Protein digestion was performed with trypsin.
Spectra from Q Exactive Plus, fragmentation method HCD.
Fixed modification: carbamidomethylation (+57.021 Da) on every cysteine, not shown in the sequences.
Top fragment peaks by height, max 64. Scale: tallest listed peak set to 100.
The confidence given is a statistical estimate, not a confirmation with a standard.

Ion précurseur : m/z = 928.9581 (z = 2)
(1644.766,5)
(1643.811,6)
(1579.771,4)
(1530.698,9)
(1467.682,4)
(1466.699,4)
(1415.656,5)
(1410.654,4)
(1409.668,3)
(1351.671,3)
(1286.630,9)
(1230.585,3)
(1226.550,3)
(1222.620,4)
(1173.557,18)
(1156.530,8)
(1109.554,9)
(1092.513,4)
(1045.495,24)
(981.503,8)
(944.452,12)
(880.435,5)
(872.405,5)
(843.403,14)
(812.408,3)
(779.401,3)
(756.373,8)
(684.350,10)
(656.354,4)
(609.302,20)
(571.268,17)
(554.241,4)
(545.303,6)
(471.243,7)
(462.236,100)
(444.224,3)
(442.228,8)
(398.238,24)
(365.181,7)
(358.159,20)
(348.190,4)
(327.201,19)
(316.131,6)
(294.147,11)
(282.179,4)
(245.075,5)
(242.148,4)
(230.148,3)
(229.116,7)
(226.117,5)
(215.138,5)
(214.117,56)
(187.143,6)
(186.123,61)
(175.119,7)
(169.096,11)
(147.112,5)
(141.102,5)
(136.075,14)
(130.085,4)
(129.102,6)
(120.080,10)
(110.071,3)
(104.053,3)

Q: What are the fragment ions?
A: M immonium at 104.053, F immonium at 120.080, y1-H2O+ at 129.102, y1-NH3+ at 130.085, int(PA-CO) at 141.102, y1+ at 147.112, int(PA) at 169.096, a2+ at 186.123, b2+ at 214.117, int(LD) at 229.116, y2-CH4SO+ at 230.148, int(LQ) at 242.148, int(DE) at 245.075, y2+ at 294.147, int(PAM(+15.99)) at 316.131, b3+ at 327.201, int(LDE) at 358.159, y3+ at 365.181, y4-CH4SO+ at 398.238, b4+ at 442.228, y4-H2O+ at 444.224, y4+ at 462.236, int(LDEL) at 471.243, y5-CH4SO+ at 545.303, b5-NH3+ at 554.241, b5+ at 571.268, y5+ at 609.302, a6+ at 656.354, b6+ at 684.350, y6+ at 756.373, y7-CH4SO+ at 779.401, b7+ at 812.408, y7+ at 843.403, y8+ at 944.452, y9-CH4SO+ at 981.503, y9+ at 1045.495, y10-CH4SO+ at 1109.554, y10-NH3+ at 1156.530, y10+ at 1173.557, b11-H2O+ at 1230.585, y11+ at 1286.630, y13-CH4SO+ at 1466.699, y13+ at 1530.698, y14+ at 1643.811

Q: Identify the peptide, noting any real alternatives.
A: NVLDELQTTSFFPAM(+15.99)K
Match probability: 99%